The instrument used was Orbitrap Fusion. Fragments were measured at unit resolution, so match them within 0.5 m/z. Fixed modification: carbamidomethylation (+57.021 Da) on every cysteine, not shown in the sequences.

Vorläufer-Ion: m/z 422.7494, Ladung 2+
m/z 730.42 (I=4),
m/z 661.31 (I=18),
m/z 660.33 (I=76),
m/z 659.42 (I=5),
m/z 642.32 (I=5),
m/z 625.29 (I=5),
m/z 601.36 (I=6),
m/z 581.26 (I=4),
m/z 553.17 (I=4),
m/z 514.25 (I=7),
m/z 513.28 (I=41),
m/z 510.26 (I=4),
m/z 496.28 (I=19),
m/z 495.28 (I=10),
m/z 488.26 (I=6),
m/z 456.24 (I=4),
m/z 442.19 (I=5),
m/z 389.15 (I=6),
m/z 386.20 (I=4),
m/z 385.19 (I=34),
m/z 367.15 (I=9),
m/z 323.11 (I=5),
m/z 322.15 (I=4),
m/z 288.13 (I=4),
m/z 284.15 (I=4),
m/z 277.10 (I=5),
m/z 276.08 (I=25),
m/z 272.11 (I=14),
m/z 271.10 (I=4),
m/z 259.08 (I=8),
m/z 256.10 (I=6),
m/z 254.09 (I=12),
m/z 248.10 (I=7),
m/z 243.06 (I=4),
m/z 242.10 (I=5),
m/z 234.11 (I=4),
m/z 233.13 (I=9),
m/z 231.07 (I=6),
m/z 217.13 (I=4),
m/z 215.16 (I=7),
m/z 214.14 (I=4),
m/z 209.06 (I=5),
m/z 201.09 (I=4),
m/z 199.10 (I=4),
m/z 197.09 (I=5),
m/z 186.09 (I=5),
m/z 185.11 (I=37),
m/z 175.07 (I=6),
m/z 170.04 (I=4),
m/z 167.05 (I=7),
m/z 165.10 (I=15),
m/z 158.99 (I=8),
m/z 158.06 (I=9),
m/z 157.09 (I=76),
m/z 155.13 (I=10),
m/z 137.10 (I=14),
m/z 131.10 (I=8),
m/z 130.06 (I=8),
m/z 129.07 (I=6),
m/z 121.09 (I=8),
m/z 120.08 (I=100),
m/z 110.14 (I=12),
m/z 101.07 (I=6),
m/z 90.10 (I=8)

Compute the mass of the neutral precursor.
Computed: 843.484 Da. Method: (m/z − 1.00728) × 2.

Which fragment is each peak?
y2 +SR[Label:13C(6)15N(4)] (272.11); y3 +L (385.19); y4 +Q (513.28); y5 +F (660.33); y2-H2O (254.09); y3-H2O (367.15); y4-H2O (495.28); y4-NH3 (496.28); b4-H2O (442.19); a2 (157.09); y1 or b2 (185.11); immonium F (120.08); y3 isotope (386.20); y4 isotope (514.25); y5 isotope (661.31)

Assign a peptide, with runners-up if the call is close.
ALFQLSR[Label:13C(6)15N(4)], probability 99%

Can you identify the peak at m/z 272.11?
The identity of the m/z 272.11 peak is y2: the last 2 residues (SR), charge 1+.

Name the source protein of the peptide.
Protein unc-45 homolog A (UNC45A, Q9H3U1), residues 573 to 579.

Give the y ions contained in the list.
y2, y3, y4 and y5.

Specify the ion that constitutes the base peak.
At m/z 120.08 the ion is immonium F, which denotes the immonium ion of phenylalanine.